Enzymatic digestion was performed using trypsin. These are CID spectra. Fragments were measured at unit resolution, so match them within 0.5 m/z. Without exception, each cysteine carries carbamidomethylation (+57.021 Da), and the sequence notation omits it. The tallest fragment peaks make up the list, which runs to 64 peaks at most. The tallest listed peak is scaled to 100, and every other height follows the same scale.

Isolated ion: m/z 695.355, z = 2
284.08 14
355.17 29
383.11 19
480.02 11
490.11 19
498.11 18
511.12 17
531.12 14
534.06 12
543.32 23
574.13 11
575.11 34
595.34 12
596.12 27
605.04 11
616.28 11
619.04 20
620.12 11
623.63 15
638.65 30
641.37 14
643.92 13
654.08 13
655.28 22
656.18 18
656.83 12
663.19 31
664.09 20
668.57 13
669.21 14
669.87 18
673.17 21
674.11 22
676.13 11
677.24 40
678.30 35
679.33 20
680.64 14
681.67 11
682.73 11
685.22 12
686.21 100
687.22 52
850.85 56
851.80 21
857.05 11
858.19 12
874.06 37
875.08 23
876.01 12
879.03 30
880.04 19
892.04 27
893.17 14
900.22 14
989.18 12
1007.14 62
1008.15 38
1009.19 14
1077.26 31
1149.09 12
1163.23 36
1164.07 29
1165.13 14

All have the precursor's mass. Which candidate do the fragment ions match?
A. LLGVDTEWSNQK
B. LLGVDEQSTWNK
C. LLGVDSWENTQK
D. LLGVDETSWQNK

C

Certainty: 99%
Fragment ions: y4 = 490.11, y5 = 619.04, y7 = 892.04, y8 = 1007.14, y10 = 1163.23, y11++ = 638.65, b3 = 284.08, b4 = 383.11, b5 = 498.11, b8 = 900.22, y8-H2O = 989.18, b5-H2O = 480.02, a4 = 355.17, p-H2O++ = 686.21, y7 13C = 893.17, y8 13C = 1008.15, y10 13C = 1164.07